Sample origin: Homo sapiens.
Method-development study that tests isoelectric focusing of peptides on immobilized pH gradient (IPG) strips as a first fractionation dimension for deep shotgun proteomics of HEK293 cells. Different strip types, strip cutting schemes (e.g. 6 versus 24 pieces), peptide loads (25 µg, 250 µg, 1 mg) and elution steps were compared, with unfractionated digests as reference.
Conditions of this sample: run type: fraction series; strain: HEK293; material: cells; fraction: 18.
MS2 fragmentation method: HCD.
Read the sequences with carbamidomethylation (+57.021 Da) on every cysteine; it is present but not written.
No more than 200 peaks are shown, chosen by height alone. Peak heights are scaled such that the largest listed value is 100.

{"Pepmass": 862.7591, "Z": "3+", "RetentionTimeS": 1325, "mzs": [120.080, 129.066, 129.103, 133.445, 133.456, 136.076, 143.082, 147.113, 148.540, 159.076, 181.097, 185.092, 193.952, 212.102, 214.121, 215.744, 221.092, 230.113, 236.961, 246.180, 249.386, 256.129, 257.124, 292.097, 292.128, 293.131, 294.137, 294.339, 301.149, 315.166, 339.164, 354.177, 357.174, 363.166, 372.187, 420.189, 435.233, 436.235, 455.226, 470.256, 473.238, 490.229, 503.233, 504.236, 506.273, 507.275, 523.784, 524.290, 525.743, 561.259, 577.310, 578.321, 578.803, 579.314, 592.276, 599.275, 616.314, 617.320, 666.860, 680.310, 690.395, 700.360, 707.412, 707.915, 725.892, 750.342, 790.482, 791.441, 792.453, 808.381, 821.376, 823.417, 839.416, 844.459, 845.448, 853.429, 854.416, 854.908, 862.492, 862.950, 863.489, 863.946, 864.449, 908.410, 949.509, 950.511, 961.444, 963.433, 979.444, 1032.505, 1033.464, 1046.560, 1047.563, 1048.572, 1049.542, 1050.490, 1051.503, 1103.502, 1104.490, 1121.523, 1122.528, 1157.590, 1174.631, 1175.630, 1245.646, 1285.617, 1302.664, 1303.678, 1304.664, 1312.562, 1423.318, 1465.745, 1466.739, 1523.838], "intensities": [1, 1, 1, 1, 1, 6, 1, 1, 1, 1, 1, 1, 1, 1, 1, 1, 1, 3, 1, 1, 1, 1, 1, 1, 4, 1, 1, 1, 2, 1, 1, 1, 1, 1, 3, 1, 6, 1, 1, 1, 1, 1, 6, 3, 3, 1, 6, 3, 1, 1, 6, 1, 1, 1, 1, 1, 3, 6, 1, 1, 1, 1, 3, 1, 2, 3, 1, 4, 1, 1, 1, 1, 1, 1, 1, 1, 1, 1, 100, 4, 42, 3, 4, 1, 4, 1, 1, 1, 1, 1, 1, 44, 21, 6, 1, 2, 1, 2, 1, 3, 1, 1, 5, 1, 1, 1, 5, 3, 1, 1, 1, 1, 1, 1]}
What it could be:
1) SAAAATGSYGAAAAYGAQPSATLAAPYR (99%)
Formula: C113H172N32O38 | Precursor error: +1.7 ppm | Share of listed intensity explained: 44% | Bond coverage: 19 of 27 | Protein's organism: Homo sapiens | Measured neutral mass: 2585.255 Da
Peak identities: int GA at 129.066; Imm-Y at 136.076; int AA at 143.082; b2 at 159.076; int PS at 185.092; b3-H2O at 212.102; int YG at 221.092; b3 at 230.113; int PSA at 256.129; int GAQ at 257.124; int YGA at 292.128; int YGA 13C at 293.131; b4 at 301.149; int AAAT at 315.166; b5-H2O at 354.177; int PSAT at 357.174; int YGAA at 363.166; b5 at 372.187; int YGAQ at 420.189; y3 at 435.233; y3 13C at 436.235; b6-H2O at 455.226; b6 at 473.238; y4 at 506.273; y4 13C at 507.275; y10++ at 523.784; y10++ 13C at 524.290; y5 at 577.310; y11-H2O++ at 578.803; b8-H2O at 599.275; y6 at 690.395; y7 at 791.441; y8-H2O at 844.459; y8-NH3 at 845.448; b11 at 908.410; y9 at 949.509; y9 13C at 950.511; b12-H2O at 961.444; b12 at 979.444; y10 at 1046.560; y10 13C at 1047.563; y10 13C2 at 1048.572; b13 at 1050.490; b14-H2O at 1103.502; b14 at 1121.523; b14 13C at 1122.528; y11-NH3 at 1157.590; y11 at 1174.631; y11 13C at 1175.630; y12 at 1245.646; y13 at 1302.664; y13 13C at 1303.678; y14 at 1465.745; y14 13C at 1466.739